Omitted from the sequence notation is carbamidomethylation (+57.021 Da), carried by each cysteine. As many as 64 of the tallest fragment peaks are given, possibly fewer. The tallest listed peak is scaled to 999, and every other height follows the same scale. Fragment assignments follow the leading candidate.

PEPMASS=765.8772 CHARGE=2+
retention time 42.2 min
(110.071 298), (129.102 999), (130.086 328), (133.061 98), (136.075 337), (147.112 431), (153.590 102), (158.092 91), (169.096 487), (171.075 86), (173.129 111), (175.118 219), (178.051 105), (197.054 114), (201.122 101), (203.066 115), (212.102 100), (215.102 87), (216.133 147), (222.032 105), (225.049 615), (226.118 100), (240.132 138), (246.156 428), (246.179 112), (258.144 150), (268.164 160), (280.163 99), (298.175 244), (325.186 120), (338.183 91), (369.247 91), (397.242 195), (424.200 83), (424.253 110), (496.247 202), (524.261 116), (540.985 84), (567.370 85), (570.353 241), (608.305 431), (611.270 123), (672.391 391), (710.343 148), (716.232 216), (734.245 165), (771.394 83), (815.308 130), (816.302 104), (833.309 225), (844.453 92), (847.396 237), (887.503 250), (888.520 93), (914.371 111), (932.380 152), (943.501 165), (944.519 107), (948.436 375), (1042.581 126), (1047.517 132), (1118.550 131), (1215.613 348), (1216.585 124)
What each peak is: y11^2+ at 608.305, y2 at 246.156, y8 at 948.436, y11 at 1215.613, imm Y at 136.075, imm H at 110.071, y7 at 847.396, y1 at 175.118, y4 at 496.247, PAV internal at 268.164, y6 at 710.343, y9 at 1047.517, y10 at 1118.550, y5 at 611.270, y9^2+ at 524.261, b2 at 203.066, y1-NH3 at 158.092, y7^2+ at 424.200
Candidates:
* SDIPAVTHVDYSAR | 99%
Chemical formula: C66H103N19O23; Calculated monoisotopic mass: 1529.7474 Da; Error: -4.9 ppm; Matched intensity: 32%; Bond coverage: 11 of 13; Source protein: Carbamoyltransferase (NITMOv2_0344, A0A0K2G849); Protein positions: 515-528; Measured neutral mass: 1529.740 Da; Stretches of unproven order: S1-D2, Y11-S12

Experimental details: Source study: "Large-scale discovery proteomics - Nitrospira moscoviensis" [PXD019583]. Species sampled: Nitrospira moscoviensis. The sample: run type: fraction series; strain: M-1; genome: NZ_CP011801.1; material: cells; medium: NOB mineral salts medium with nitrite; setting: membrane bioreactor, steady state; extract: soluble protein fraction, high pH reversed-phase fractionated; fraction: high pH fraction 3. The digesting enzyme was trypsin. The spectra were recorded on Q Exactive.